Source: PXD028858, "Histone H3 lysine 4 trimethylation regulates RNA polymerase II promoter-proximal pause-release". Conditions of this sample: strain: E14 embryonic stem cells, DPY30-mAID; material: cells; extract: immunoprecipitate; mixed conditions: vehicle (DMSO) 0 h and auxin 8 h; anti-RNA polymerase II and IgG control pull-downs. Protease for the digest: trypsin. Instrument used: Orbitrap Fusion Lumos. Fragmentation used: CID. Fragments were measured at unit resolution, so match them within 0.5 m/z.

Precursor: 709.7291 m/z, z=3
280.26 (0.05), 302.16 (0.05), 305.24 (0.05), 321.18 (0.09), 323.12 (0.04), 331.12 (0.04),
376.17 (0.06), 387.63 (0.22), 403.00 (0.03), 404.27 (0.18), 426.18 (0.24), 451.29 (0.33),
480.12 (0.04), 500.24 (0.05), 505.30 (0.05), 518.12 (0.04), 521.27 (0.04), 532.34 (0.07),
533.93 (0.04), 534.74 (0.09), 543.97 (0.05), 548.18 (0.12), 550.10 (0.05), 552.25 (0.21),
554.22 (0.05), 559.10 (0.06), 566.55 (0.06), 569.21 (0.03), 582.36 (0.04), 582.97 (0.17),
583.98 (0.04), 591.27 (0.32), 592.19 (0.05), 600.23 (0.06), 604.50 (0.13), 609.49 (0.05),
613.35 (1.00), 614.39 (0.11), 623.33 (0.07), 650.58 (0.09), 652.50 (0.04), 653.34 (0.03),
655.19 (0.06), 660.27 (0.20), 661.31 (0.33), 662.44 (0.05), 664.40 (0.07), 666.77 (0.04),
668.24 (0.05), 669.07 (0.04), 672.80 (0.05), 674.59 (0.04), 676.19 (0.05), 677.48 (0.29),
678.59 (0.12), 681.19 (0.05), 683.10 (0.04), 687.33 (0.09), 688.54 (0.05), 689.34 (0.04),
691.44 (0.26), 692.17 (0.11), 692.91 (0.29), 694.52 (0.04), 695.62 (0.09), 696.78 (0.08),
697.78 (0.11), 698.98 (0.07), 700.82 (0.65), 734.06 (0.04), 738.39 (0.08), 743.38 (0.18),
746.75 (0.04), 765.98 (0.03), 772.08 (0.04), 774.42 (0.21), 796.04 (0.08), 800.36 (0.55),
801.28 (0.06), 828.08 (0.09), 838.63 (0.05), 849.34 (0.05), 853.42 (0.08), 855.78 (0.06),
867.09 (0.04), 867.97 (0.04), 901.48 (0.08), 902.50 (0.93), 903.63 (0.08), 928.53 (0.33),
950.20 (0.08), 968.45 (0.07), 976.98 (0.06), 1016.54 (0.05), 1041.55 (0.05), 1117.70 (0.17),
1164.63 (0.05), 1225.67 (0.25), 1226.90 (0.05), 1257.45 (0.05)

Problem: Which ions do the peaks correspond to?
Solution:
  521.27 y9²⁺
  548.18 b2
  591.27 b8-H2O²⁺
  604.50 y11-H2O²⁺
  613.35 y11²⁺
  661.31 b3
  662.44 b3 M+1
  664.40 b9²⁺
  677.48 y12²⁺
  692.91 b10²⁺
  734.06 y13²⁺
  743.38 y6
  774.42 b4
  800.36 y7
  801.28 y7 M+1
  902.50 b5
  903.63 b5 M+1
  928.53 y8
  976.98 b15²⁺
  1041.55 y9
  1225.67 y11

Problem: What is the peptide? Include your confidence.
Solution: [+304.2071]-NEILQPSLQGPQTELR, secure

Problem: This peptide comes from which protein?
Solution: Kelch-like protein 22 (Klhl22, Q99JN2), residues 279 to 294.

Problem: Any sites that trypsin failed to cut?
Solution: Missed sites: 0.

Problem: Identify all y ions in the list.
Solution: y6, y7, y8, y9, y11, y12 and y13.